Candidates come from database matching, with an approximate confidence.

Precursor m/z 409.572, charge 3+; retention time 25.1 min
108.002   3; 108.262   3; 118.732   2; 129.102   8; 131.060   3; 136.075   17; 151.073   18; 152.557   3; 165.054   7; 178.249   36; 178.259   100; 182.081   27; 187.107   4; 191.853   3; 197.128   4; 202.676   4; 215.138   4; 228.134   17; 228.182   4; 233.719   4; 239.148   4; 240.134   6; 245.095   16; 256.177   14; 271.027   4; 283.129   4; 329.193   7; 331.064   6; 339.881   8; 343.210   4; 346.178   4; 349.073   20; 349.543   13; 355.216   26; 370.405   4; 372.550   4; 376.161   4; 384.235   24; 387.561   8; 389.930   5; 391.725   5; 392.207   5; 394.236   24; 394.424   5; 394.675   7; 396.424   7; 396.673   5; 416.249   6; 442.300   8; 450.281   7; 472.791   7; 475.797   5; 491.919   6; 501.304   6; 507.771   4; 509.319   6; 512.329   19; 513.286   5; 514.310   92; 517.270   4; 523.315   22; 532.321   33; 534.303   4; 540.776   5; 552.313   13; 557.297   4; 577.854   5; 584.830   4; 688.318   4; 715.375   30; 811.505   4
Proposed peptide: RVQKYRITY
Probability: 99%
Theoretical neutral mass: 1225.6931 Da; Taxon: Homo sapiens; Precursor neutral mass: 1225.694 Da
Labelled peaks: [(136.08, "immonium Y"), (182.08, "y1"), (228.18, "a2"), (239.15, "b2-NH3"), (256.18, "b2"), (283.13, "y2"), (329.19, "b5-H2O(2+)"), (384.24, "b3"), (416.25, "b6(2+)"), (472.79, "b7(2+)"), (512.33, "b4"), (514.31, "b8-H2O(2+)"), (523.32, "b8(2+)"), (534.30, "y4-H2O"), (552.31, "y4"), (715.38, "y5")]

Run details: Species: Homo sapiens. Sample conditions: material: brain tumor tissue; clinical group: medulloblastoma; extract: HLA class I immunoprecipitation (W6/32). Take into account that no protease digestion was applied to these peptides. Measured on Orbitrap Fusion Lumos (CID).